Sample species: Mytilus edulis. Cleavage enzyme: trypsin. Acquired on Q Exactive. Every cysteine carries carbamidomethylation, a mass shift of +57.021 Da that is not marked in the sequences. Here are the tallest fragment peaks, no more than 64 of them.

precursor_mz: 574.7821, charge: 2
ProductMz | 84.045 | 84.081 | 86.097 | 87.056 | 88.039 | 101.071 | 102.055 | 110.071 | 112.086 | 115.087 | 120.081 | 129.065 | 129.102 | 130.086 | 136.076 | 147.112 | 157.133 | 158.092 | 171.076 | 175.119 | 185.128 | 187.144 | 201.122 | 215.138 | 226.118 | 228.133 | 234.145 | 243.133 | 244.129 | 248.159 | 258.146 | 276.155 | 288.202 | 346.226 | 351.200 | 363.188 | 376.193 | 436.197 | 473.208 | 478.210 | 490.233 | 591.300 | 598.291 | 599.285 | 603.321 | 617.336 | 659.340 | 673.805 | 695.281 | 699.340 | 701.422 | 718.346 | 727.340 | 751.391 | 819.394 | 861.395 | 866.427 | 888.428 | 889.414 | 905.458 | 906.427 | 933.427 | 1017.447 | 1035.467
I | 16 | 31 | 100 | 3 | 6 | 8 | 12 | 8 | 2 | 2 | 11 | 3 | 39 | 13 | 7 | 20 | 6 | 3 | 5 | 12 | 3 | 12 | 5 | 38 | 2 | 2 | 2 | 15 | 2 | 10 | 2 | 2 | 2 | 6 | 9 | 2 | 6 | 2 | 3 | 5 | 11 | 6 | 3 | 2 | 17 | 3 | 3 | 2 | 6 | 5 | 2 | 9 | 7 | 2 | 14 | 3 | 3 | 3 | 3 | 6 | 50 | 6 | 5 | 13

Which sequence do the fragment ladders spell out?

Precursor: m/z 574.7821; charge: 2+; neutral mass: 1147.550 Da.

y series (read from the C-terminus; start 19.018, water plus a proton):
y1 175.119: +156.101 = R
y? 376.193: +201.074 = a gap, perhaps N + S
y? 490.233: +114.040 = N
y? 603.321: +113.088 = L/I
y? 718.346: +115.025 = D
y? 819.394: +101.048 = T
y? 906.427: +87.033 = S
y? 1035.467: +129.040 = E
Going from the last y ion to the whole peptide (MH+): 113.09 = L/I

Together the steps give LESTDLN[201.074]R, with each open stretch written as its mass. Mass does not tell L from I, so L stands for either.

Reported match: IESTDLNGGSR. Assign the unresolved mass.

The gap of 201.074 is GGS, calculated 201.075.
Total: 1147.547 Da calculated, 1147.550 Da from the precursor.

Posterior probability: 99%
Fragment ions:
mz,ion
175.119,y1
376.193,y4
490.233,y5
603.321,y6
718.346,y7
819.394,y8
906.427,y9
1035.467,y10
243.133,b2
158.092,y1-NH3
473.208,y5-NH3
1017.447,y10-H2O
215.138,a2
228.133,internal-LN
84.045,imm E-H2O
86.097,imm L/I
87.056,imm N
88.039,imm D
102.055,imm E
112.086,imm R-NH3
Probably co-isolated: RPTENEKDGETIGFK/3 at m/z 574.29, with y1 147.112, y3 351.200, b5 598.291, b6 727.340, y8 866.427